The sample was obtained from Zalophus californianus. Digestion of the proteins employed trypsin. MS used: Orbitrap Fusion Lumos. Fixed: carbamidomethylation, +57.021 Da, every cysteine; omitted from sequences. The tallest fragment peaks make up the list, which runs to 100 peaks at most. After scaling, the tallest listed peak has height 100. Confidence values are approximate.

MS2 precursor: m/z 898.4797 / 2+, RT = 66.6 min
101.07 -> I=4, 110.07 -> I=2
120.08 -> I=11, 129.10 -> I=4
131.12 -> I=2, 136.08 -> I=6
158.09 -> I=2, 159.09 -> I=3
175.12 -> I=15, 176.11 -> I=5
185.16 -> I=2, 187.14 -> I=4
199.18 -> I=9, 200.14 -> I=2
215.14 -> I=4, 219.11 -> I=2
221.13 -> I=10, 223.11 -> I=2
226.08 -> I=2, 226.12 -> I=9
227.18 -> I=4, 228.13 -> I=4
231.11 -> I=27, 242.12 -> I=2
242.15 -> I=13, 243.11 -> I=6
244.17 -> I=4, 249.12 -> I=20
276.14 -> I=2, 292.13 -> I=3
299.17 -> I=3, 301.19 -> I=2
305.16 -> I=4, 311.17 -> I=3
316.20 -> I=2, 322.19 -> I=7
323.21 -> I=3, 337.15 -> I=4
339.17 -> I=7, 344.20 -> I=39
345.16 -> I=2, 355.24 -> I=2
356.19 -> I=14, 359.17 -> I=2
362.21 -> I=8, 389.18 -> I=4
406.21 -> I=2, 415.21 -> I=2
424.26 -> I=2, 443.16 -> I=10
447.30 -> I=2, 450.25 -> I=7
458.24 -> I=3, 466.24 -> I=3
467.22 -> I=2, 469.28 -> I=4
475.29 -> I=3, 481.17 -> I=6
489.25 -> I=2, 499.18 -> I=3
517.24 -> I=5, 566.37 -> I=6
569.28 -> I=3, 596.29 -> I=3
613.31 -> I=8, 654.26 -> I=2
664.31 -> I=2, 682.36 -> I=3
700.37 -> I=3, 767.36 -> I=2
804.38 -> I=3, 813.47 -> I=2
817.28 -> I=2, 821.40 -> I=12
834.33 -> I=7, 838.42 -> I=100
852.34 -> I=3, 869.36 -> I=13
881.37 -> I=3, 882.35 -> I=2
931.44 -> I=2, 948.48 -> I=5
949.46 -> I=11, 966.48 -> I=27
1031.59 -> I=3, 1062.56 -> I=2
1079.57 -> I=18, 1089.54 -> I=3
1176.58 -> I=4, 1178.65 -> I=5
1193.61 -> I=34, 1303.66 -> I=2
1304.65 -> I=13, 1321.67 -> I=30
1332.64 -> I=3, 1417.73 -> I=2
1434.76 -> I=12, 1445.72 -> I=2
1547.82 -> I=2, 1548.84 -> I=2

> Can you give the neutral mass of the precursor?
Mass (neutral) 1794.945 Da, computed as (m/z − 1.00728) × 2.

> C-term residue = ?
Arginine (R)

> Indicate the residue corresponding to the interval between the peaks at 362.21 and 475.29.
The difference is 113.08, which corresponds to leucine or isoleucine (L/I), residue mass 113.08.

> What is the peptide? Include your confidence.
1) FTIIQNLQPQYQFR (99%)

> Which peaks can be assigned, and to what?
ion	m/z
imm. Q	101.07
imm. F	120.08
imm. Y	136.08
y1-NH3	158.09
y1	175.12
int. TI-CO	187.14
int. II-CO	199.18
int. NL-CO	200.14
int. TI	215.14
a2	221.13
int. QP	226.12
int. II	227.18
int. NL	228.13
b2-H2O	231.11
int. IQ	242.15
int. QN	243.11
b2	249.12
int. QF	276.14
int. QY	292.13
y2-NH3	305.16
y2	322.19
b3-H2O	344.20
int. IIQ	355.24
int. IQN	356.19
b3	362.21
int. PQY	389.18
a4	447.30
y3	450.25
int. IIQN	469.28
b4	475.29
int. QPQY	517.24
y4-NH3	596.29
y4	613.31
int. PQYQF	664.31
b6-NH3	700.37
y6-NH3	821.40
y6	838.42
y7-NH3	949.46
y7	966.48
y8	1079.57
y9-NH3	1176.58
y9	1193.61
y10-NH3	1304.65
y10	1321.67
y11-NH3	1417.73
y11	1434.76

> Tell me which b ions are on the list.
b2, b3 and b4.

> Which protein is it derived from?
Complement C1r subcomponent (C1R, A0A6J2D1F9), residues 326 to 339.